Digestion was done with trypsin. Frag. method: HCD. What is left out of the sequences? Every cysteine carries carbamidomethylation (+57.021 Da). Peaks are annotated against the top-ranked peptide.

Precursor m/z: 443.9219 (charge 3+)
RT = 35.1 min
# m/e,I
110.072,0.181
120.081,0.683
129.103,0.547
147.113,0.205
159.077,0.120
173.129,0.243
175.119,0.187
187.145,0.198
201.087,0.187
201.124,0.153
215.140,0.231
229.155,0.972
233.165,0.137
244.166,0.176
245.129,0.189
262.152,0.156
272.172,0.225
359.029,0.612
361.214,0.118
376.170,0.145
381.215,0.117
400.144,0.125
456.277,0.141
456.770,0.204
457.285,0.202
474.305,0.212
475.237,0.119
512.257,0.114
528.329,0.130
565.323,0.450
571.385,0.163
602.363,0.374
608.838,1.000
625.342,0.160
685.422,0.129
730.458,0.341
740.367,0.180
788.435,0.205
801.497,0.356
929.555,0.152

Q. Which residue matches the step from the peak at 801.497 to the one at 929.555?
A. gap=128.058; residue=glutamine (Q); residue mass=128.059

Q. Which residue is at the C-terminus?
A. The residue is arginine (R).

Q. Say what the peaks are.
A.
175.119 → y1 +R
262.152 → y2 +S
474.305 → y4 +LV
602.363 → y5 +Q
730.458 → y6 +K
801.497 → y7 +A
929.555 → y8 +Q
565.323 → y10++ +AE
608.838 → y11++ +S
201.124 → b2 +LS
456.277 → y8-H2O++
456.770 → y8-NH3++
173.129 → a2
244.166 → a3
159.077 → SA internal
201.087 → AE internal

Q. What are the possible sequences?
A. LSAEQAKQLVSR - very high

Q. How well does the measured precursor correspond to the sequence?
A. Computed m/z 443.9210, giving +2.0 ppm error.

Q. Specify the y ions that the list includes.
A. y1, y2, y4, y5, y6, y7, y8, y10 and y11.

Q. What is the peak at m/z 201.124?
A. The peak at m/z 201.124 is the ion b2, which here means the first 2 residues (LS), charge 1+.

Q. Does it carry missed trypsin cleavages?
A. Total missed: 1 (after K7).